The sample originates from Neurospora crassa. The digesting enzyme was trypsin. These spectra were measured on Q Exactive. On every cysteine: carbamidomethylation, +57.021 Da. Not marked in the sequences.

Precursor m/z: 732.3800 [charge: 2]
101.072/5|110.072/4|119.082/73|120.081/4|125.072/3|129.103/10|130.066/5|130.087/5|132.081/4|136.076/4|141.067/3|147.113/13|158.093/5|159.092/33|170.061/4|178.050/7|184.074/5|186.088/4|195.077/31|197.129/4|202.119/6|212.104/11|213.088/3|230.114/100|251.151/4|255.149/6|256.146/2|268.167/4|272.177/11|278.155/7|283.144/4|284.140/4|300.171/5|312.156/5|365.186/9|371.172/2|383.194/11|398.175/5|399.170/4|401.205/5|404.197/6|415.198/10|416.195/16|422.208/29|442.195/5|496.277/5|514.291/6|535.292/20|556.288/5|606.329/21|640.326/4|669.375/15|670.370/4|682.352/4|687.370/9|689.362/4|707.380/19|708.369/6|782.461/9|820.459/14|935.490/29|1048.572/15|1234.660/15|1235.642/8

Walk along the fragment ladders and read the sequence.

The precursor ion at m/z 732.3800 carries charge 2+, so its neutral mass is 1462.745 Da.

In the y series, reading runs from the C-terminus and begins at water plus a proton (19.018):
y1 147.113: +128.095 = K
y2 278.155: +131.042 = M
y3 365.186: +87.031 = S
y4 422.208: +57.022 = G
y5 535.292: +113.084 = L/I
y6 606.329: +71.037 = A
y7 707.380: +101.051 = T
y8 820.459: +113.079 = L/I
y9 935.490: +115.031 = D
y10 1048.572: +113.082 = L/I
y11 1234.660: +186.088 = W
Intact peptide (MH+) less the final y ion: 229.09 = perhaps Q + T (order unknown)

b series | from N-terminus | start H+ (1.007):
b2 230.114: +229.107 = perhaps Q + T (order unknown)
b3 416.195: +186.081 = W

Together the steps give {229.107}WLDLTALGSMK, with each open stretch written as its mass. Mass does not tell L from I, so L stands for either.

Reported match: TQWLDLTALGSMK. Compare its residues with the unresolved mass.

Gap 229.107 -> TQ (229.106)
Peptide mass: 1462.749 Da (calculated).

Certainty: confident
Annotation: 101.072 = imm(Q); 129.103 = y1-H2O; 130.087 = y1-NH3; 147.113 = y1; 159.092 = imm(W); 202.119 = a2; 212.104 = b2-H2O; 213.088 = b2-NH3; 230.114 = b2; 272.177 = int WL-CO; 278.155 = y2; 300.171 = int WL; 365.186 = y3; 399.170 = b3-NH3; 401.205 = int DLTA; 404.197 = y4-H2O; 415.198 = int WLD; 416.195 = b3; 422.208 = y4; 535.292 = y5; 606.329 = y6; 689.362 = y7-H2O; 707.380 = y7; 820.459 = y8; 935.490 = y9; 1048.572 = y10; 1234.660 = y11